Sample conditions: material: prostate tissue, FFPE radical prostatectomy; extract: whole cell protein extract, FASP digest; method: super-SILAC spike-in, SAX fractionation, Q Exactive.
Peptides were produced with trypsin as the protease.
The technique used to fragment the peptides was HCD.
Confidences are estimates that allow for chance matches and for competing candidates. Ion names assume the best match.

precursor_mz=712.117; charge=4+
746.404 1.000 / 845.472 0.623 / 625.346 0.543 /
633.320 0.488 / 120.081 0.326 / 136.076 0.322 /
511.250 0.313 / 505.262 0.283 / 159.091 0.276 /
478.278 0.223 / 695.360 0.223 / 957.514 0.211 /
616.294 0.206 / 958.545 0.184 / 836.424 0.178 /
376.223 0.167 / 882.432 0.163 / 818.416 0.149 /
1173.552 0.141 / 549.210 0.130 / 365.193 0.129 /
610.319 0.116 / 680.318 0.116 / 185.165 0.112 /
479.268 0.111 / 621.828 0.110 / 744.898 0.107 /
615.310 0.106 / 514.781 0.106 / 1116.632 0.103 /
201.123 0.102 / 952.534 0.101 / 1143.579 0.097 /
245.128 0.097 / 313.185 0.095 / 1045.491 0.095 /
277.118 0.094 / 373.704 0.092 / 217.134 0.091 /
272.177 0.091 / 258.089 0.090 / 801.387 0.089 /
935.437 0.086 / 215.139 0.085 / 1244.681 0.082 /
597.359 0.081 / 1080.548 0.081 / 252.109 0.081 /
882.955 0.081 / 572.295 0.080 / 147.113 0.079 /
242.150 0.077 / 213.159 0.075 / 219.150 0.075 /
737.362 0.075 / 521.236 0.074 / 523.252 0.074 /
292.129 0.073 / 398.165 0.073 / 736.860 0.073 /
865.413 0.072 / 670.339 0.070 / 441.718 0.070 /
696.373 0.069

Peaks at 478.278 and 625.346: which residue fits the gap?
The gap equals 147.068 and corresponds to phenylalanine (F), which has a residue mass of 147.068.

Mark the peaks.
y1 +K	147.11
y4 +GTA	376.22
y5 +E	505.26
y6 +Q	633.32
y7 +L	746.40
y7++	373.70
y8 +V	845.47
y11 +GTL	1116.63
y13 +GA	1244.68
b3 +GGH	252.11
b4 +L	365.19
b5 +L	478.28
b6 +F	625.35
b8 +PC(+57.02)	882.43
b8++	441.72
b9 +Y	1045.49
b9++	523.25
b10 +Q	1173.55
b11++ +W	680.32
b12++ +L	736.86
b13++ +E	801.39
b15++ +GA	865.41
y2-NH3	201.12
y6-H2O	615.31
y6-NH3	616.29
b17-H2O++	935.44
LV-CO internal	185.17
LV internal	213.16
TL internal	215.14
FP-CO internal	217.13
LQ internal	242.15
FP internal	245.13
PC(+57.02) internal	258.09
YQ internal	292.13
PC(+57.02)YQ internal	549.21
imm. F	120.08
imm. Y	136.08
imm. W	159.09
b12++ isotope	737.36

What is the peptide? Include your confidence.
GGHLLFPC(+57.02)YQWLEGAGTLVLQEGTAK
Match probability: 99%